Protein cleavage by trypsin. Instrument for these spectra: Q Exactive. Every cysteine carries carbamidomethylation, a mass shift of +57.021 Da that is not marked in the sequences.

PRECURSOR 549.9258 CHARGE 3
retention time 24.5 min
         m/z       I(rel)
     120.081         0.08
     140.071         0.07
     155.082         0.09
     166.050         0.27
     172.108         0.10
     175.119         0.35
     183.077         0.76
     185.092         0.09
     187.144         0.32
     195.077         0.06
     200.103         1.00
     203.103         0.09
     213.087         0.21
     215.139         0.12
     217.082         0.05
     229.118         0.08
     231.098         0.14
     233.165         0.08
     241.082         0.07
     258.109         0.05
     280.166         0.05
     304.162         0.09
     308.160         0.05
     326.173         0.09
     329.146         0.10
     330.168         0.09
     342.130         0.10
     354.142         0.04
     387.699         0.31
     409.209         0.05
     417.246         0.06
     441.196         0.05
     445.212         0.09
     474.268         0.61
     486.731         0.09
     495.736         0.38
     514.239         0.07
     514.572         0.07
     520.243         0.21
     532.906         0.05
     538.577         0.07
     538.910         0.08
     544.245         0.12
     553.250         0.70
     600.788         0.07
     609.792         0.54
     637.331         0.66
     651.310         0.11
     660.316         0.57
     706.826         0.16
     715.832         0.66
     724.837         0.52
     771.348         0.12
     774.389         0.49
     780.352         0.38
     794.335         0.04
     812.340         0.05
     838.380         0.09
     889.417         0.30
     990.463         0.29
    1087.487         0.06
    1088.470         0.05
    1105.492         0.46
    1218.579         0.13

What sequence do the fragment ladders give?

Given a precursor m/z of 549.9258 and a charge of 3+, the neutral mass equals 1646.756 Da.

y ladder, read from the C-terminal end, beginning with water plus a proton (19.018):
y1 175.119: +156.101 = R
y2 304.162: +129.043 = E
y3 417.246: +113.084 = L/I
y4 474.268: +57.022 = G
y5 637.331: +163.063 = Y
y6 774.389: +137.058 = H
y7 889.417: +115.028 = D
y8 990.463: +101.046 = T
y9 1105.492: +115.029 = D
y10 1218.579: +113.087 = L/I
Spacing between the final y ion and MH+: 429.18 = an unresolved gap

b series, N-terminal residue first, counted from a proton (1.007):
b2 200.103: +199.096 = maybe A + Q; order not shown
b3 329.146: +129.043 = E

The complement of y 1218.579 lies 101.05 from b 329.146: T

Together the steps give [gap 199.096]ETLDTDHYGLER, with each open stretch written as its mass. Mass does not tell L from I, so L stands for either.

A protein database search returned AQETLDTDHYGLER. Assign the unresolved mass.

AQ accounts for the 199.096 gap (calc. 199.096).
Total: 1646.754 Da calculated, 1646.756 Da from the precursor.

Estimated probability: 99%
Peak annotations:
- 172.108: a2
- 175.119: y1
- 183.077: b2-NH3
- 187.144: int TL-CO
- 200.103: b2
- 203.103: int ET-CO
- 213.087: int ET-H2O
- 215.139: int TL
- 217.082: int DT
- 229.118: int LD
- 231.098: int ET
- 258.109: int QE
- 304.162: y2
- 329.146: b3
- 330.168: int TLD
- 354.142: int TDH
- 387.699: y6²⁺
- 417.246: y3
- 445.212: y7²⁺
- 474.268: y4
- 486.731: y8-H2O²⁺
- 495.736: y8²⁺
- 544.245: prec-NH3³⁺
- 553.250: y9²⁺
- 600.788: y10-H2O²⁺
- 609.792: y10²⁺
- 637.331: y5
- 651.310: y11-H2O²⁺
- 660.316: y11²⁺
- 715.832: y12-H2O²⁺
- 724.837: y12²⁺
- 774.389: y6
- 780.352: y13-NH3²⁺
- 889.417: y7
- 990.463: y8
- 1087.487: y9-H2O
- 1088.470: y9-NH3
- 1105.492: y9
- 1218.579: y10